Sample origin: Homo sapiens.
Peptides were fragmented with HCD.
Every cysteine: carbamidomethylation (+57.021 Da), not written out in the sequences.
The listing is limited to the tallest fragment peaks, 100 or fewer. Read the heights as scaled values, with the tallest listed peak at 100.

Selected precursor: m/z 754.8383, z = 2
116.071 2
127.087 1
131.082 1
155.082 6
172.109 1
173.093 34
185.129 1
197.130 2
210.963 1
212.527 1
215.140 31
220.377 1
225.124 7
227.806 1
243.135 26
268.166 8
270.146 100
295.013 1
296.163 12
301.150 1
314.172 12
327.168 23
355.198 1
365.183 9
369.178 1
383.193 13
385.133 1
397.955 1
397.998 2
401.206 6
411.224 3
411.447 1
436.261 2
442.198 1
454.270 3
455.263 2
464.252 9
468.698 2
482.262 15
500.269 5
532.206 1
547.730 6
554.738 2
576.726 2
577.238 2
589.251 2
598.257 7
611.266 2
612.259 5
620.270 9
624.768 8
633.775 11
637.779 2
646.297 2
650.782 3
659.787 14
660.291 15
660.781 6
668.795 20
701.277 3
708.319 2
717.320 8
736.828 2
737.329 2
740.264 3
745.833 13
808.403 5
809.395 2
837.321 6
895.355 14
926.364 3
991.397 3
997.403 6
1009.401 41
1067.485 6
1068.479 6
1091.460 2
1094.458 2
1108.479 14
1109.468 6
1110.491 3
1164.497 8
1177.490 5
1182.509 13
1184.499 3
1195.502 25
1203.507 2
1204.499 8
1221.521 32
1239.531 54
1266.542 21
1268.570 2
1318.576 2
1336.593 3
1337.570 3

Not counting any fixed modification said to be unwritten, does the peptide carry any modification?
No, there is none to report.

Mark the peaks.
173.093: y2, 270.146: y3, 327.168: y4, 442.198: y5, 701.277: y8, 895.355: y10, 1009.401: y11, 1108.479: y12, 554.738: y12²⁺, 1195.502: y13, 598.257: y13²⁺, 1266.542: y14, 633.775: y14²⁺, 243.135: b2, 314.172: b3, 401.206: b4, 500.269: b5, 808.403: b8, 1067.485: b11, 1182.509: b12, 1239.531: b13, 620.270: b13²⁺, 1336.593: b14, 668.795: b14²⁺, 717.320: b15²⁺, 155.082: y2-H2O, 991.397: y11-H2O, 1177.490: y13-H2O, 589.251: y13-H2O²⁺, 624.768: y14-H2O²⁺, 225.124: b2-H2O, 296.163: b3-H2O, 383.193: b4-H2O, 482.262: b5-H2O, 1164.497: b12-H2O, 1221.521: b13-H2O, 611.266: b13-H2O²⁺, 1318.576: b14-H2O, 659.787: b14-H2O²⁺, 708.319: b15-H2O²⁺, 215.140: a2, 745.833: precursor-H2O²⁺, 185.129: LA internal, 301.150: SVN internal, 660.291: b14-H2O²⁺ 13C, 1068.479: b11 13C

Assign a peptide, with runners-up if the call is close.
1. ELASVNGHSGDDGPPG [99%]